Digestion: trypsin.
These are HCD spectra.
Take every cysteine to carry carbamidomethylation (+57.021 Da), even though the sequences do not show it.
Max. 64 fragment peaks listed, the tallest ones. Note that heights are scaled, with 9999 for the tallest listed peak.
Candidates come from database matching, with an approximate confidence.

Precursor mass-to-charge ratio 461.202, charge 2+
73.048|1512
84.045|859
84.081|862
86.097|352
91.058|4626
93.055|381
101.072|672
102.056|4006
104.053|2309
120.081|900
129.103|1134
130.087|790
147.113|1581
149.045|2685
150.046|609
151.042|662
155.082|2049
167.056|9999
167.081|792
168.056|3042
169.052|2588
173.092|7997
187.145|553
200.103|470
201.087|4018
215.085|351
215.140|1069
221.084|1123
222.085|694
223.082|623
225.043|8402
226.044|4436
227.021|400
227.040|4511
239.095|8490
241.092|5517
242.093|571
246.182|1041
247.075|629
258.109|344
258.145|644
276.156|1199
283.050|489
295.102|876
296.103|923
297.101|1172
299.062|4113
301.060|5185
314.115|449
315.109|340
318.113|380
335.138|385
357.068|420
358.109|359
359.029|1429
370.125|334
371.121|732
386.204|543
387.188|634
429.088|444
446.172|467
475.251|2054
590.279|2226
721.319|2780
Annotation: 84.045: immonium E-H2O | 84.081: immonium K-NH3 | 101.072: immonium Q | 102.056: immonium E | 104.053: immonium M | 129.103: y1-H2O | 130.087: y1-NH3 | 147.113: y1 | 173.092: a2 | 201.087: b2 | 258.145: y2-H2O | 276.156: y2 | 314.115: b3-H2O | 318.113: int. MDA | 386.204: y3-H2O | 387.188: y3-NH3 | 446.172: int. MDAQ | 475.251: y4 | 590.279: y5 | 721.319: y6
Peptide matches:
1. AEMDAQEK | confident
Formula: C36H60N10O16S | Share of listed intensity explained: 29% | Cleavages seen: 5 of 7 | Observed mass: 920.389 Da | Stretches of unproven order: A1-E2, A5-Q6